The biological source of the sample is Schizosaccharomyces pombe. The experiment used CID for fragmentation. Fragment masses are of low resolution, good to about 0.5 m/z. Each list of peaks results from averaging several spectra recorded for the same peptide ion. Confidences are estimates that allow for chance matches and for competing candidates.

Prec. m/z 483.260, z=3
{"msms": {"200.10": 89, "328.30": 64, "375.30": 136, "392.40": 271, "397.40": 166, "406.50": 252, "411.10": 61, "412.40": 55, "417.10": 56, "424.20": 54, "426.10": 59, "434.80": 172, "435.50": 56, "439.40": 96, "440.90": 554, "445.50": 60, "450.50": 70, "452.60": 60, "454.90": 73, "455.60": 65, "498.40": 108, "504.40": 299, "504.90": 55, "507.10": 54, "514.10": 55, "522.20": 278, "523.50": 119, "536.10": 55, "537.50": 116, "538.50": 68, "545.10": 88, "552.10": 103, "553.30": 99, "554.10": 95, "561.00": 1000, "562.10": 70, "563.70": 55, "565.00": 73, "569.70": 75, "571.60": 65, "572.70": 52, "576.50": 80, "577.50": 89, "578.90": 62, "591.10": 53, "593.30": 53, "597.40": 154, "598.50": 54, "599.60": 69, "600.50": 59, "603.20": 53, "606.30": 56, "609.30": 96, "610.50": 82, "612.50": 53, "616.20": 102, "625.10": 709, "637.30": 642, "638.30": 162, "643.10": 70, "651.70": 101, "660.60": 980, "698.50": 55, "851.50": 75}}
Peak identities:
  375.30 y3+ +AER
  522.20 y4+ +F
  637.30 y5+ +D
  851.50 y7+ +TL
  504.40 y8++ +R
  561.00 y9++ +L
  625.10 y10++ +Q
  660.60 y11++ +A
  440.90 y11+++
  200.10 b3+ +GAA
  328.30 b4+ +Q
  597.40 b6+ +LR
  698.50 b7+ +T
  406.50 b8++ +L
  537.50 b10++ +DF
  424.20 b5-NH3+
  397.40 b8-H2O++
  598.50 b6+ iso1
  638.30 y5+ iso1
Sequences that fit:
1. GAAQLRTLDFAER (confidence 99%)
Molecular formula: C62H102N20O20; Explained intensity: 62%; Bonds covered: 9 of 12